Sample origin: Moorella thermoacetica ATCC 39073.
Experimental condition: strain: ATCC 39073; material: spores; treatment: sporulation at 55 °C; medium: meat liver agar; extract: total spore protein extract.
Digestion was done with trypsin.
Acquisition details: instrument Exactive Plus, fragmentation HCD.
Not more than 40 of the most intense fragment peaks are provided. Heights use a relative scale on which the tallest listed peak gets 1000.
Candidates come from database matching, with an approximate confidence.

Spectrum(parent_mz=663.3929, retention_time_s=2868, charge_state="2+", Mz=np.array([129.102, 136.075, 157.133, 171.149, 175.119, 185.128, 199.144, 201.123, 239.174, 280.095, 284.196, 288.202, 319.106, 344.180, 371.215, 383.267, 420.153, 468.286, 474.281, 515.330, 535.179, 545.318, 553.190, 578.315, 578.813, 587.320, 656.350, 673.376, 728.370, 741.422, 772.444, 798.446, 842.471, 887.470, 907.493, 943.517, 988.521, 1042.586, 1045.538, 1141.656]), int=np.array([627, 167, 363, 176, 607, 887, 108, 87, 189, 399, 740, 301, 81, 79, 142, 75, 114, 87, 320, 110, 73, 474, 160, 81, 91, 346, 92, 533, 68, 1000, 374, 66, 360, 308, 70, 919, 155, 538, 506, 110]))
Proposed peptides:
* ALVVTTPEVAAVR [0.99]
Modified residues: none; Calculated monoisotopic mass: 1324.7715 Da; Explained intensity: 52%; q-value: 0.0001; Neutral mass: 1324.771 Da; Order not shown by the fragments: A1-L2, P7-E8, V9-V12
Ion assignments: 175.119: y1; 515.330: y5; 741.422: y7; 371.215: y7(2+); 842.471: y8; 943.517: y9; 1042.586: y10; 1141.656: y11; 185.128: b2; 284.196: b3; 383.267: b4; 157.133: a2; 171.149: int(VV-CO); 199.144: int(VV); 201.123: int(VT)